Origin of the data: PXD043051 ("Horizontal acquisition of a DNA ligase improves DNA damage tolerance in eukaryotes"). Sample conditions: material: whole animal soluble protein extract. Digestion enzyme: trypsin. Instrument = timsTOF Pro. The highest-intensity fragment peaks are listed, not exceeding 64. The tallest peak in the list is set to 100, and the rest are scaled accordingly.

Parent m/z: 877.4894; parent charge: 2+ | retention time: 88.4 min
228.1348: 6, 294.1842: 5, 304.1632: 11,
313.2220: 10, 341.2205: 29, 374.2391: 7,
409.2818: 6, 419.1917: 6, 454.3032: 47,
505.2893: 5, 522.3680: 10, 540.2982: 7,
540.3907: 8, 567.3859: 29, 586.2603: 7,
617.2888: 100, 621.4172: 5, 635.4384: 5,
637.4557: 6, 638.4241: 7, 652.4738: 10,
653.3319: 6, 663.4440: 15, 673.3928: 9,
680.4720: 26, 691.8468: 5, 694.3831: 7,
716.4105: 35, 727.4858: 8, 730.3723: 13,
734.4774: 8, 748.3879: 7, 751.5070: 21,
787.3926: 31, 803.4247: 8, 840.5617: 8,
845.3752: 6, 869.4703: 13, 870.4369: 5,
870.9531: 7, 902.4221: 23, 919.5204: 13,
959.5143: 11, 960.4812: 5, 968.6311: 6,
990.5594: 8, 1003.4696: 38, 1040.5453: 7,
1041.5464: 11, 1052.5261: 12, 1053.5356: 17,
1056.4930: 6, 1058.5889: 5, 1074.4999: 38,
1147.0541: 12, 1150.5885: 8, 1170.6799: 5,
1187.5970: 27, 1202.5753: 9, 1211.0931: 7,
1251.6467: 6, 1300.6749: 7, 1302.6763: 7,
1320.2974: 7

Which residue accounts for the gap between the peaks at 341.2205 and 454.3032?
The gap equals 113.0827 and corresponds to leucine or isoleucine (L/I), which has a residue mass of 113.0841.

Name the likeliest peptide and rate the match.
NLLILLATDGIPTDER
Posterior probability: 99%

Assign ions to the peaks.
228.1348 (b2) | 304.1632 (y2) | 313.2220 (a3) | 341.2205 (b3) | 419.1917 (y3) | 454.3032 (b4) | 567.3859 (b5) | 617.2888 (y5) | 652.4738 (a6) | 663.4440 (b6-17) | 680.4720 (b6) | 730.3723 (y6) | 734.4774 (b7-17) | 751.5070 (b7) | 787.3926 (y7) | 902.4221 (y8) | 1003.4696 (y9) | 1056.4930 (y10-18) | 1074.4999 (y10) | 1187.5970 (y11) | 1300.6749 (y12)

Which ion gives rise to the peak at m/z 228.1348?
Peak at m/z 228.1348, assigned b2: the first 2 residues (NL), charge 1+.

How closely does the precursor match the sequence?
The error is +1.2 ppm, given a calculated m/z of 877.4884.

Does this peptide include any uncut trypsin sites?
The peptide contains none.

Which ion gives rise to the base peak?
That's y5 at m/z 617.2888, in other words the last 5 residues (PTDER), charge 1+.